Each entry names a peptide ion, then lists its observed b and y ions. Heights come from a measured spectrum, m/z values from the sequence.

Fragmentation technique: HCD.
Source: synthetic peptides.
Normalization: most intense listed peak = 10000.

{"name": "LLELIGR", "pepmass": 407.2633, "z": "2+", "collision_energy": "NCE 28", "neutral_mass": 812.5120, "mass_to_charge": [587.3511,227.1754,458.3085,700.4352,345.2245,232.1404,356.2180,175.1190,350.7213], "y": [10000,2300,2300,2100,1000,800,600,400,300], "assignment": ["y_5","b_2","y_4","y_6","y_3","y_2","b_3","y_1","y_6++"]}

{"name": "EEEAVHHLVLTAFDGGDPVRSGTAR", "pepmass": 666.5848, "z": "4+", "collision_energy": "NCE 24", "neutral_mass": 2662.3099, "mass_to_charge": [667.8260,753.8684,703.3445,594.2918,422.2434,810.4105,536.7783,522.7591,579.3011,802.4155,665.3435,629.8250,473.2249,702.6995,859.9446,796.3912,259.0925,759.4013,502.9147,735.7223,540.6094,657.0132,1044.5109,445.5531,738.8777,832.3584,910.9261,508.2676,916.4867,945.4424,1157.5950,388.1351,416.6828,695.2995,843.4796,845.4297,175.1190,459.1722,469.2321,985.0161], "y": [10000,6401,6001,5098,5000,4800,4299,3201,2400,2100,1700,1500,1400,1100,1100,900,700,700,600,600,500,500,500,400,400,400,400,300,300,300,300,200,200,200,200,200,100,100,100,100], "assignment": ["y_13++","y_15++","y_14++","y_12++","y_8++","y_16++","y_11++","b_9++","b_10++","y_23+++","b_12++","b_11++","b_8++","y_20+++","y_17++","b_14++","b_2","y_22+++","y_15+++","y_21+++","y_16+++","y_19+++","b_9","y_13+++","b_13++","b_7","b_17++","y_10++","y_18++","b_8","b_10","b_3","b_7++","b_6","y_8","y_24+++","y_1","b_4","y_14+++","y_19++"]}

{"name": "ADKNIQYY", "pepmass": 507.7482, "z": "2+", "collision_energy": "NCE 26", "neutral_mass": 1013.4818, "mass_to_charge": [345.1445,182.0812,670.3519,833.4152,542.2933,335.6796,828.4250,429.2092,187.0713,417.2112,943.4520,473.2031,315.1663,586.2871], "y": [10000,9199,8599,4700,2600,2200,1400,1000,900,800,700,600,500,100], "assignment": ["y_2","y_1","b_6","b_7","b_5","b_6++","y_6","b_4","b_2","b_7++","y_7","y_3","b_3","y_4"]}

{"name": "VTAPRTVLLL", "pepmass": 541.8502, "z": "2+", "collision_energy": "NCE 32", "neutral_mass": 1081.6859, "mass_to_charge": [838.5145,951.5986,811.5400,882.5771,725.4304,132.1019,245.1860,983.6248,201.1234,363.2189,626.3621,419.7609,525.3143], "y": [10000,3501,3201,3000,2800,1899,1899,1400,1000,500,500,200,200], "assignment": ["b_8","b_9","y_7","y_8","b_7","y_1","y_2","y_9","b_2","b_7++","b_6","b_8++","b_5"]}

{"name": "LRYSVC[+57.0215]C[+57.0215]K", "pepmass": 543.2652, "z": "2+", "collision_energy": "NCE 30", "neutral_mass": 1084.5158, "mass_to_charge": [779.3868,307.1435,619.3562,147.1128,467.1741,939.4175,816.3379,520.2878,270.1924,390.1971,566.2425,653.2745,486.7231,433.2558,470.2124], "y": [10000,7798,7798,4600,4600,3999,3601,1899,1600,1000,1000,1000,700,400,300], "assignment": ["b_6","y_2","b_5","y_1","y_3","b_7","y_6","b_4","b_2","b_6++","y_4","y_5","y_7++","b_3","b_7++"]}

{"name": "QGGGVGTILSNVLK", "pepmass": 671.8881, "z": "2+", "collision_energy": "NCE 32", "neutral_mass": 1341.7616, "mass_to_charge": [944.5775,673.4243,560.3402,786.5084,260.1969,887.5560,147.1128,186.0873,300.1302,473.3082,1157.6888,359.2653,1214.7103,399.1987,1043.6459,243.1088,1100.6674,456.2201,670.3519,1196.6633], "y": [10000,4900,3999,3101,2600,2000,1899,1500,1300,1200,1100,900,900,700,700,600,600,100,100,100], "assignment": ["y_9","y_6","y_5","y_7","y_2","y_8","y_1","b_2","b_4","y_4","y_12","y_3","y_13","b_5","y_10","b_3","y_11","b_6","b_8","b_13"]}

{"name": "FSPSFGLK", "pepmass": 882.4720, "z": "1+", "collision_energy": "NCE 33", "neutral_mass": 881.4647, "mass_to_charge": [648.3715,317.2183,464.2867,735.4036,147.1128,551.3188,332.1605,623.2824,235.1077,736.3665,260.1969,419.1925,566.2609], "y": [10000,2900,2900,1700,1100,900,700,700,600,600,500,400,200], "assignment": ["y_6","y_3","y_4","y_7","y_1","y_5","b_3","b_6","b_2","b_7","y_2","b_4","b_5"]}

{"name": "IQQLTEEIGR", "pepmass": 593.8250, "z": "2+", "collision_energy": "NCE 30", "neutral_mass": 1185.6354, "mass_to_charge": [945.5000,242.1499,704.3574,817.4414,370.2085,603.3097,232.1404,474.2671,345.2245,537.2829,1073.5586,175.1190,483.2926,352.6823,473.2536,409.2243], "y": [10000,5000,4900,4299,2100,1700,1100,1100,900,400,400,300,300,200,200,100], "assignment": ["y_8","b_2","y_6","y_7","b_3","y_5","y_2","y_4","y_3","y_9++","y_9","y_1","b_4","y_6++","y_8++","y_7++"]}

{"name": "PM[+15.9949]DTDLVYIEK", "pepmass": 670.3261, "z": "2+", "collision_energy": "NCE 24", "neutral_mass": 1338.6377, "mass_to_charge": [1095.5569,245.0954,552.3028,276.1554,788.3495,951.4128,147.1128,576.1970,621.7997,1242.5923,389.2395,764.4553,1064.4968,360.1224,689.2811,1193.5394,879.4822,980.5299,461.1701,651.3712], "y": [10000,8716,6665,6411,5640,4614,4102,4102,3589,3333,3076,3076,3076,2820,2563,2563,2307,2051,1794,1794], "assignment": ["y_9","b_2","y_4","y_2","b_7","b_8","y_1","b_5","y_10++","y_10","y_3","y_6","b_9","b_3","b_6","b_10","y_7","y_8","b_4","y_5"]}

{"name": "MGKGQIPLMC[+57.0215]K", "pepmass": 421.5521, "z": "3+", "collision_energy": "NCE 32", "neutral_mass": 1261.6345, "mass_to_charge": [648.3207,307.1435,438.1839,502.2442,551.2680,324.6640,615.3283,147.1128,317.1642,946.4849,374.1856,566.3043,761.4048,189.0692,251.6257,825.4651,537.7936], "y": [10000,8398,6802,5601,4299,3799,1500,1100,900,600,500,400,300,200,200,200,100], "assignment": ["y_5","y_2","y_3","b_5","y_4","y_5++","b_6","y_1","b_3","y_8","b_4","y_10++","y_6","b_2","b_5++","b_8","y_9++"]}